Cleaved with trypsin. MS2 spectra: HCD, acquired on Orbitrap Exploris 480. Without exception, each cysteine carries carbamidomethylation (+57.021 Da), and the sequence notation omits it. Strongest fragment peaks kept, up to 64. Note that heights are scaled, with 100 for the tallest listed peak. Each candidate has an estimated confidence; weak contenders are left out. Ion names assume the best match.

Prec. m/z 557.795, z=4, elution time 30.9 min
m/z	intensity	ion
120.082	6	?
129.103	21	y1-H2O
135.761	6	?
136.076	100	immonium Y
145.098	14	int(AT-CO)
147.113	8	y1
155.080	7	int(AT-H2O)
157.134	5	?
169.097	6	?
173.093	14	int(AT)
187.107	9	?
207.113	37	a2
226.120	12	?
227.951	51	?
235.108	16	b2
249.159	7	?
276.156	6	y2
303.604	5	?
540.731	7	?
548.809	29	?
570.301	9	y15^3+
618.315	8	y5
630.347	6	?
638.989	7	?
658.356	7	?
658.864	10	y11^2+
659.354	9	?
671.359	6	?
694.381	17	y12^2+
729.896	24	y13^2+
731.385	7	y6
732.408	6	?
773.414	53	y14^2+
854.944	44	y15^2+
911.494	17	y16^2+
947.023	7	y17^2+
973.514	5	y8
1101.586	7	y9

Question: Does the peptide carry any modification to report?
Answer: Modifications to report: none.

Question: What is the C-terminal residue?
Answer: The residue is lysine (K).

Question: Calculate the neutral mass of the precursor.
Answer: 2227.151 Da [(m/z − 1.00728) × 4].

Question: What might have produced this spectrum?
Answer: YATALYSAASKQNKLDQVEK
ID confidence: 0.99
Other possibilities: none

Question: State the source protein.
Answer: ATP synthase peripheral stalk subunit OSCP, mitochondrial (ATP5O, A0A0P6JFJ8, Heterocephalus glaber), residues 41 to 60; it is shared, with other genes numbering 1.